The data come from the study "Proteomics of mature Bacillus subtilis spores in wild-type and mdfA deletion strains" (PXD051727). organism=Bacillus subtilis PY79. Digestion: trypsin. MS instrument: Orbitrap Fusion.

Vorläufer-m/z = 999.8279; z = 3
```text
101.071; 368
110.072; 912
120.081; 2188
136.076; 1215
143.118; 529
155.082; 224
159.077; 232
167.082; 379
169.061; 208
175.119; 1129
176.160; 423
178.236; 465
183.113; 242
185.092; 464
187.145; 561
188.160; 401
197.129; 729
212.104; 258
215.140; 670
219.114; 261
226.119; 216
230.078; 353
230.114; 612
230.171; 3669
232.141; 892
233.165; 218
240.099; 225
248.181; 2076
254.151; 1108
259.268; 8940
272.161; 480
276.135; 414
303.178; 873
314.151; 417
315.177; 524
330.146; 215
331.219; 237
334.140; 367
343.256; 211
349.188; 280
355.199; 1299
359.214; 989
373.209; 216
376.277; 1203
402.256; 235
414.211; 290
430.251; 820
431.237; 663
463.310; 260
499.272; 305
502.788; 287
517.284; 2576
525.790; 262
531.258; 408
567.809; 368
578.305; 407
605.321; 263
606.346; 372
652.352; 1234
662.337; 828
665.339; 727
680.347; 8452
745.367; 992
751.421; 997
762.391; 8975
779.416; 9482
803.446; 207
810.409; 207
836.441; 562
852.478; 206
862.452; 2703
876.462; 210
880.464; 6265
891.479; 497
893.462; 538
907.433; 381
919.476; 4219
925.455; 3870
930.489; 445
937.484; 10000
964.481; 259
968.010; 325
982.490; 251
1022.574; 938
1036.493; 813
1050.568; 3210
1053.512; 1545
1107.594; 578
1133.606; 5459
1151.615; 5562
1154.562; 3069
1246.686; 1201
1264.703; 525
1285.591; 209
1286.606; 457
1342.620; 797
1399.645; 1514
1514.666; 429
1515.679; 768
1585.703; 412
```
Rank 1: [TMT6plex]-EASYVTGITLFADGGMTQYPSFQAGR selected as M+1
Match probability: 90%
Modified residues: a TMT 6/10/11-plex tag on the N-terminus
Explained intensity: 81%
Order taken from the database: none
Fragment annotation: 175.119 y1, 232.141 y2, 303.178 y3, 431.237 y4, 578.305 y5, 665.339 y6, 762.391 y7, 925.455 y8, 1053.512 y9, 1154.562 y10, 1285.591 y11, 1342.620 y12, 1399.645 y13, 1514.666 y14, 1585.703 y15, 359.214 b1, 430.251 b2, 517.284 b3, 680.347 b4, 779.416 b5, 880.464 b6, 937.484 b7, 1050.568 b8, 1151.615 b9, 1264.703 b10, 414.211 y4-NH3, 745.367 y7-NH3, 1036.493 y9-NH3, 499.272 b3-H2O, 662.337 b4-H2O, 862.452 b6-H2O, 919.476 b7-H2O, 1133.606 b9-H2O, 1246.686 b10-H2O, 331.219 a1, 402.256 a2, 652.352 a4, 751.421 a5, 1022.574 a8, 159.077 int(AS), 167.082 int(PS-H2O), 185.092 int(PS), 187.145 int(IT-CO), 197.129 int(IT-H2O), 212.104 int(TQ-H2O), 215.140 int(IT), 219.114 int(FA), 230.078 int(DGG), 230.114 int(TQ), 254.151 int(TGI-H2O), 272.161 int(TGI), 276.135 int(FQ), 334.140 int(FAD), 373.209 int(TGIT), 531.258 int(PSFQA), 101.071 imm Q, 120.081 imm F, 136.076 imm Y, 230.171 intact tag, 1515.679 y14 M+1